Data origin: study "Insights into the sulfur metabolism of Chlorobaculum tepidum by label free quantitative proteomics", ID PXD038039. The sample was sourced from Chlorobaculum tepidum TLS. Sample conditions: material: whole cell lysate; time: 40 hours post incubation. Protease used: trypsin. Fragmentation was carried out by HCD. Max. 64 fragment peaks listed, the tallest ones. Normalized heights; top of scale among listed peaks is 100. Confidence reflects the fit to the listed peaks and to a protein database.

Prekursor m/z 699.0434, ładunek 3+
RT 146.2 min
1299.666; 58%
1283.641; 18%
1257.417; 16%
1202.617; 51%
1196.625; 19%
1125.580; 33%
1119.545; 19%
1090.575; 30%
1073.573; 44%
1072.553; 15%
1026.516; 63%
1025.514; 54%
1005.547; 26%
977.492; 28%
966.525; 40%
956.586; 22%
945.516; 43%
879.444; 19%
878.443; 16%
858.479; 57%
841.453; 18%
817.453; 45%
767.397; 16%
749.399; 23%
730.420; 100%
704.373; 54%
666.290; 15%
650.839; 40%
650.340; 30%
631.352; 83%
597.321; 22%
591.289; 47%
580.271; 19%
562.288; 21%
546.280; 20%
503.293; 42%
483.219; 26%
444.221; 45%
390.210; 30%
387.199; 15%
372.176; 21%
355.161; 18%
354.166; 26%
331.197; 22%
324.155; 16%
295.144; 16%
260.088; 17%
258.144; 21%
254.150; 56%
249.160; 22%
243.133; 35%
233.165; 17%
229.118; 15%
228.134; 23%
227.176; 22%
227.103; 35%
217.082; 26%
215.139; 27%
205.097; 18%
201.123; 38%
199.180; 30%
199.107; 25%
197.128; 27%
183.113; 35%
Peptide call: AKEYILSGDIFQVQISQR [0.90]
Molecular formula: C94H151N25O29 | Calculated monoisotopic mass: 2094.1110 Da | Precursor error: -1.2 ppm | Share of listed intensity explained: 24% | Bonds covered: 7 of 17 | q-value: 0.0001 | Observed mass: 2094.108 Da | Stretches of unproven order: A1-D9, S16-R18
Fragment assignments: b2-NH3 = 183.113, internal LSG = 258.144, internal SGD = 260.088, y3 = 390.210, y4 = 503.293, y5 = 631.352, y6 = 730.420, y7-NH3 = 841.453, y7 = 858.479, b9 = 977.492, y8 = 1005.547, b10 = 1090.575